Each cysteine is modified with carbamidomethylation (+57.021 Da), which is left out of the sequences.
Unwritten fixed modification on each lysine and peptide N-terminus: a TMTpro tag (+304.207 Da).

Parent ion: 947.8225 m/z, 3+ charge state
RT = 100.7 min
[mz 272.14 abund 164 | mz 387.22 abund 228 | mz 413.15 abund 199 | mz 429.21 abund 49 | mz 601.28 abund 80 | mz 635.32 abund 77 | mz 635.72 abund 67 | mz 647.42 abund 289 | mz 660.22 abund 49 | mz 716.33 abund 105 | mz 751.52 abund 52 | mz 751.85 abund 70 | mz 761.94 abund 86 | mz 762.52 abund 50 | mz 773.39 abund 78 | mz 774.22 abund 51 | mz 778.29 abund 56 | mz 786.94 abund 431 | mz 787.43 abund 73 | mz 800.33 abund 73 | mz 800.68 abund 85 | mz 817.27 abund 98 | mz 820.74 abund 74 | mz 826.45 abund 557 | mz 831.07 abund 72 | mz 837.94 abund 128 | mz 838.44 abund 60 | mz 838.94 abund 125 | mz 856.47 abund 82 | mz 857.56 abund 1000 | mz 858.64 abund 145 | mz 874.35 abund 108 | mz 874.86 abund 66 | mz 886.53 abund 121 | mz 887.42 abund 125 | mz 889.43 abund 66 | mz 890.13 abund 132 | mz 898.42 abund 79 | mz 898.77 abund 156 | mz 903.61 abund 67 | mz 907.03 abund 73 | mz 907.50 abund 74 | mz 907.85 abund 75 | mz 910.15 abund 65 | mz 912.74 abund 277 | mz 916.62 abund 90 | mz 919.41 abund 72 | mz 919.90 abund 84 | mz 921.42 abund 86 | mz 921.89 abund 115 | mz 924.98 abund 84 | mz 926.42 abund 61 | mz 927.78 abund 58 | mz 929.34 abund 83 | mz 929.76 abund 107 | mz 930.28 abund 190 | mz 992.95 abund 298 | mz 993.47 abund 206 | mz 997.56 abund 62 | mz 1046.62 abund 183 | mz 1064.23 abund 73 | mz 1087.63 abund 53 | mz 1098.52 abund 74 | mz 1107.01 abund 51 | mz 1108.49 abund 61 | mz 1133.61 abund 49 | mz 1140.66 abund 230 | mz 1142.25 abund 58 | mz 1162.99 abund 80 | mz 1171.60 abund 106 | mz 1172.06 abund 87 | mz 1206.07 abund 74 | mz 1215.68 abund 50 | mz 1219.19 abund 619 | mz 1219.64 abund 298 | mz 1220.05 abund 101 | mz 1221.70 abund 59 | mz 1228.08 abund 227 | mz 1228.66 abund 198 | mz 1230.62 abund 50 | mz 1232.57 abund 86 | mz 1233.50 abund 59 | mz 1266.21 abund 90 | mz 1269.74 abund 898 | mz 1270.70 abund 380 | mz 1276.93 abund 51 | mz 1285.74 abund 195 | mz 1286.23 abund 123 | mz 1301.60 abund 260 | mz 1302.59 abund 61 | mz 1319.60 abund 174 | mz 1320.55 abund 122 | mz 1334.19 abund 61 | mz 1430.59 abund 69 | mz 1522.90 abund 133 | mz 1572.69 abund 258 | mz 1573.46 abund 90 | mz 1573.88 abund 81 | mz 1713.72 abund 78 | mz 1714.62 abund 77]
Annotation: 272.14: y2 | 387.22: y3 | 601.28: y5 | 716.33: y6 | 773.39: y7 | 886.53: y8 | 1046.62: y9 | 1232.57: y10 | 1319.60: y11 | 660.22: y11(2+) | 1572.69: y14 | 786.94: y14(2+) | 992.95: y17(2+) | 1098.52: y19(2+) | 647.42: b3 | 857.56: b5 | 1140.66: b7 | 1269.74: b8 | 1522.90: b11 | 761.94: b11(2+) | 898.77: b13(2+) | 1171.60: b18(2+) | 1228.08: b19(2+) | 1285.74: b20(2+) | 1334.19: b21(2+) | 1301.60: y11-H2O | 858.64: b5 M+1 | 1233.50: y10 M+1 | 1270.70: b8 M+1 | 1320.55: y11 M+1
Proposed peptide: TLQPLPWEPGVSWCLGDTIDPR
Probability: 99%
Mods: only the fixed ones
Chemical formula: C123[13C]7H198N30[15N]2O37S
Intensity explained: 48%
Bond coverage: 15 of 21
Protein's organism: Streptomyces formicae
Order not shown by the fragments: T1-Q3, P4-L5, P6-W7, P9-V11

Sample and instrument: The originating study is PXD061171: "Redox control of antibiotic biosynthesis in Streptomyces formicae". This sample is of Streptomyces formicae origin. Proteolysis: trypsin. Instrument: Orbitrap Eclipse; fragmentation: CID. The fragment scans are low resolution (about ±0.5 m/z).